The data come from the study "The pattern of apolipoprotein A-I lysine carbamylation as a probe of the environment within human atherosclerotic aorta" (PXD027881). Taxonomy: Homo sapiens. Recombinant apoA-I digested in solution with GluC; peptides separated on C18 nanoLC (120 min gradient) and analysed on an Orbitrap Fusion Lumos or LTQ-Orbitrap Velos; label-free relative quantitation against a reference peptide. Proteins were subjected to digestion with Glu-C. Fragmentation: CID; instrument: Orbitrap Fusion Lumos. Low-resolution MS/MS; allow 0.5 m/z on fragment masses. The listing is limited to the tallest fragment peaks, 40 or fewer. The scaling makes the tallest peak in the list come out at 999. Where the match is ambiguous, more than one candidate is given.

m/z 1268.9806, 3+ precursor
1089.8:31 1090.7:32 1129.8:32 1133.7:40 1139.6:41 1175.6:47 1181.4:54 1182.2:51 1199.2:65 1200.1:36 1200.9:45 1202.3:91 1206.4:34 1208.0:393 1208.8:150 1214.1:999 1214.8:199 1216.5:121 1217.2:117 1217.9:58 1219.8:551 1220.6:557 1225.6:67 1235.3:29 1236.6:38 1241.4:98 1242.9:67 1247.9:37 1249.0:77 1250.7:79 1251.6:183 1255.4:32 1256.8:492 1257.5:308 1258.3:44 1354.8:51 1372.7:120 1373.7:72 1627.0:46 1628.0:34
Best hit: LQEKLSPLGEEMRDRARAHVDALRTHLAPYSDE picked at isotope +1 - possible, 60%; alternatively another sequence or form - possible, 40%
Precursor neutral mass: 3803.920 Da (M+1 peak)
Fragment matches: y12 (1372.7); y19++ (1089.8); b14 (1627.0); b32+++ (1219.8); b21++ or y21-H2O++ (1216.5); y12 13C (1373.7); b14 13C (1628.0)